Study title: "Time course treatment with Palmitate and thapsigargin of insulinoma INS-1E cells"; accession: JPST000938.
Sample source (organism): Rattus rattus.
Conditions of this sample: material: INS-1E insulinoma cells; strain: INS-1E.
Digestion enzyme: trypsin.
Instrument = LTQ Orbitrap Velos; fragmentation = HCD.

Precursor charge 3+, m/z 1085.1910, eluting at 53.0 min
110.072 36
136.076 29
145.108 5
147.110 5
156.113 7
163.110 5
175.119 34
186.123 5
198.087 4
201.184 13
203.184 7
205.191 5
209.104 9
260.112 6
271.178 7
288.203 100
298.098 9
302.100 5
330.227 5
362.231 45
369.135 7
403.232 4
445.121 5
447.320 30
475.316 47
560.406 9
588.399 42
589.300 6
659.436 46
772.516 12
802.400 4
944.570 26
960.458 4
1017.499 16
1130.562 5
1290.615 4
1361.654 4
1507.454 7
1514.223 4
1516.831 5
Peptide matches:
1. [+304.2054]-GLLALGDYM[+15.9949]NVQC[+57.0215]HAC[+57.0215]IGGTNVGEDIR (prob. 0.99)
Mods: an iTRAQ 8-plex tag on the N-terminus, oxidation on M9, carbamidomethylation on C13 and carbamidomethylation on C16
Elemental formula: C129[13C]7H221N40[15N]O45S3
Calculated mass: 3252.5633 Da
Error: -3.7 ppm
Explained intensity: 86%
Protein match: Eukaryotic initiation factor 4A-III (Eif4a3, Q3B8Q2)
Protein positions: 125-151
Observed mass: 3252.551 Da
Stretches of unproven order: G6-D7, Y8-H14, G19-T20, N21-V22, G23-E24
Annotation: 288.203 (y2+) | 475.316 (b2+) | 659.436 (b4+) | 362.231 (b1+) | 588.399 (b3+) | 110.072 (imm. H) | 175.119 (y1+) | 447.320 (a2+) | 136.076 (imm. Y) | 944.570 (b7+) | 1017.499 (y10+) | 772.516 (b5+) | 298.098 (C[+57.0215]H internal) | 209.104 (HA internal) | 560.406 (a3+) | 369.135 (C[+57.0215]HA internal) | 271.178 (y2-NH3+) | 589.300 (y5+) | 1130.562 (y11+) | 302.100 (GED internal) | 960.458 (y9+) | 403.232 (y3+) | 1361.654 (y13+) | 802.400 (y7+) | 1290.615 (y12+)